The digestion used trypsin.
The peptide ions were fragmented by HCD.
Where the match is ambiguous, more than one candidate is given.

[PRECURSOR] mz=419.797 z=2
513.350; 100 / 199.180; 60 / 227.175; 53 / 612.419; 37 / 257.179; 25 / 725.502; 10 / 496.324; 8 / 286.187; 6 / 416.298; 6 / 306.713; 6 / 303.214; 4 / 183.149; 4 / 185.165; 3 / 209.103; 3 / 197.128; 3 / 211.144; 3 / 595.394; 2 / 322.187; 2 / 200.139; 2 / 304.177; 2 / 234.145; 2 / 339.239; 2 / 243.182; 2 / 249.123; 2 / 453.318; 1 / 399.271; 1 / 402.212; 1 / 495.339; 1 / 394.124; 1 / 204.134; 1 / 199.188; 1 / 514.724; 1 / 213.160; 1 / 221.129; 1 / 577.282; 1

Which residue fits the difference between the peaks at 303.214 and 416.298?
Gap 113.084: leucine or isoleucine (L/I), residue mass 113.084.

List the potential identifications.
LLVPIKR (0.99)

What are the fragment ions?
PI-CO internal (183.149), LV-CO internal (185.165), VP internal (197.128), a2 (199.180), PI internal (211.144), LV internal (213.160), b2 (227.175), y4 2+ (257.179), y2-NH3 (286.187), y2 (303.214), y5 2+ (306.713), PIK internal (339.239), y3-NH3 (399.271), y3 (416.298), y4-H2O (495.339), y4-NH3 (496.324), y4 (513.350), y5-NH3 (595.394), y5 (612.419), y6 (725.502)

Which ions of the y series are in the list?
y2, y3, y4, y5 and y6.

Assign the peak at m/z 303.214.
The peak at m/z 303.214 is assigned to y2, which represents the last 2 residues (KR), charge 1+.

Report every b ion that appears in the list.
b2.